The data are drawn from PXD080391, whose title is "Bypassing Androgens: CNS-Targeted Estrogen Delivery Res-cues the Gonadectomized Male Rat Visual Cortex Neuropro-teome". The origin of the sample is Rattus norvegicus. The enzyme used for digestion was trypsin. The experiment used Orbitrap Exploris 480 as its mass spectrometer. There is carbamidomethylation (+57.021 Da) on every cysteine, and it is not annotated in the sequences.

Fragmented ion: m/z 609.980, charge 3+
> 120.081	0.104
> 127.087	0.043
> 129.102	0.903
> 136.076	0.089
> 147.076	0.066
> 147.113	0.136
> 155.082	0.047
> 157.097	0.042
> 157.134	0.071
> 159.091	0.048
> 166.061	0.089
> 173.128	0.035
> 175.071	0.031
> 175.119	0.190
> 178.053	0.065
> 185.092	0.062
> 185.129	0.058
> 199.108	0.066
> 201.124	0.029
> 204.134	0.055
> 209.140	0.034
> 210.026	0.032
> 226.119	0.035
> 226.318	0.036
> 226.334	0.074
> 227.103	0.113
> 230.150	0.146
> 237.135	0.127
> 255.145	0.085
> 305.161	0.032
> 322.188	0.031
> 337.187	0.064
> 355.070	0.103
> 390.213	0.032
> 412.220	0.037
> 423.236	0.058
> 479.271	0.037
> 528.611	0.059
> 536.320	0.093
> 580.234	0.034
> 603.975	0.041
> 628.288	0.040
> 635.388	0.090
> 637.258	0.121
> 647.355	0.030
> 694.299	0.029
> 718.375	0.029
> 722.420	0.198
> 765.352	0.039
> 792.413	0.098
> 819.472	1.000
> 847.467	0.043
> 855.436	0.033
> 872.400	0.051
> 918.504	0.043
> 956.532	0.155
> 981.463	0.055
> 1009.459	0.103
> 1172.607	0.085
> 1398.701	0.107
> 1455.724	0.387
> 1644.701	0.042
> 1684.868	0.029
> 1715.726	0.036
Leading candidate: (+42.01)-TTKGPESEHPSVTLFR (0.99)
Mods: acetylation on the N-terminus | Chemical formula: C80H126N22O27 | Calculated monoisotopic mass: 1826.9163 Da | Share of listed intensity explained: 55% | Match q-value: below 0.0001 | Neutral mass: 1826.918 Da
Fragment annotation: 819.47 y7; 1455.72 y13; 722.42 y6; 175.12 y1; 956.53 y8; 230.15 int(TK); 227.10 b2-H2O; 1398.70 y12; 120.08 immonium F; 1009.46 b9; 792.41 y14²⁺; 536.32 y4; 635.39 y5; 1172.61 y10; 185.09 int(PS); 528.61 y14³⁺; 981.46 a9; 872.40 b8; 155.08 int(GP); 127.09 int(GP-CO); 157.10 int(PS-CO); 603.98 precursor-H2O³⁺; 412.22 b4-H2O; 173.13 int(VT-CO); 580.23 int(PESEH); 305.16 y2-NH3; 322.19 y2; 201.12 int(VT); 1684.87 y15